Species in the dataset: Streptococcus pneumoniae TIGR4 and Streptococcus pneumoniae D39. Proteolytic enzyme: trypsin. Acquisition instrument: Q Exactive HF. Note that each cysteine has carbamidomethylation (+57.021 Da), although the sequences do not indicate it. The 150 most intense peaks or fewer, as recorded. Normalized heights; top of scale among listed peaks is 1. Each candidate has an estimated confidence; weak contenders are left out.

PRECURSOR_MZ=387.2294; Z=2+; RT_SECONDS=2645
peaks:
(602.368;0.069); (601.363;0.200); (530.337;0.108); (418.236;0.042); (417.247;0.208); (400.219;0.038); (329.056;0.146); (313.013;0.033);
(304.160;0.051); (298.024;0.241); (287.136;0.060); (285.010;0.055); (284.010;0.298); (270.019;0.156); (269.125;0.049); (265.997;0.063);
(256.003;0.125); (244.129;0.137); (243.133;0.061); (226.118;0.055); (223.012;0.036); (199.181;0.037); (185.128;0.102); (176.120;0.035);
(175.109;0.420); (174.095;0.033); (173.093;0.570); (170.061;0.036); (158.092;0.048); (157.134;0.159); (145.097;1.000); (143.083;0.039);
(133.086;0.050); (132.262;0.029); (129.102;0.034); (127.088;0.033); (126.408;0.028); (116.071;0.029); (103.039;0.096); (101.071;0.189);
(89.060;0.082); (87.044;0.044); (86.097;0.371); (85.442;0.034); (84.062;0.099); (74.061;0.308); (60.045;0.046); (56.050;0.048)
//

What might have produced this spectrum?
TAAILER
Estimated probability: 0.98
Also possible: none

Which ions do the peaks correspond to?
a_1 = 74.061; immonium L/I = 86.097; int AA = 143.083; a_2 = 145.097; int AI-CO = 157.134; y_1-NH3 = 158.092; b_2 = 173.093; b_2+i = 174.095; int AI = 185.128; b_3-H2O = 226.118; int LE = 243.133; b_3 = 244.129; y_2-NH3 = 287.136; y_2 = 304.160; y_3-NH3 = 400.219; y_3 = 417.247; y_4 = 530.337; y_5 = 601.363; y_5+i = 602.368